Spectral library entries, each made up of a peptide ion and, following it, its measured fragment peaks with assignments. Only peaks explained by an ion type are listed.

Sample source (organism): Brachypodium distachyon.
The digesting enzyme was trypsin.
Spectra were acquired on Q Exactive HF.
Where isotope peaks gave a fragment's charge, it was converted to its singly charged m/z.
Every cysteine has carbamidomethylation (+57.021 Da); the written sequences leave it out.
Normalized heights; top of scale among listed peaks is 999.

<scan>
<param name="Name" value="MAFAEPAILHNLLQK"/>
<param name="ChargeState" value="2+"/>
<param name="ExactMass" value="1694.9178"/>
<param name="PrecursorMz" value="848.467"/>
<mass>110.072 120.081 129.102 130.087 147.113 169.097 175.091 191.118 201.087 203.085 219.113 227.103 257.160 258.144 275.170 282.180 290.150 348.155 350.153 388.254 393.194 419.191 421.190 478.276 532.320 550.234 615.384 646.366 752.440 831.410 865.525 978.613 1049.636 1129.660 1146.700 1257.723 1275.743 1346.772</mass>
<rel>53 303 154 40 74 42 95 60 58 249 166 22 36 49 46 41 69 111 378 32 57 73 123 56 26 46 79 40 140 21 136 48 28 58 999 70 81 43</rel>
<assignment>"Imm-H" "Imm-F" "y1-18" "y1-17" "y1" "internal-PA" "a2" "internal-AF-28" "internal-AE" "b2" "internal-AF" "internal-EP" "y2-18" "y2-17" "y2" "internal-PAI" "internal-AFA" "internal-FAE" "b3" "y3" "a4" "internal-AFAE" "b4" "internal-ILHN" "internal-PAILH" "b5" "y5" "internal-PAILHN" "y6" "b8" "y7" "y8" "y9" "y10-17" "y10" "y11-18" "y11" "y12"</assignment>
</scan>
Match confidence: confident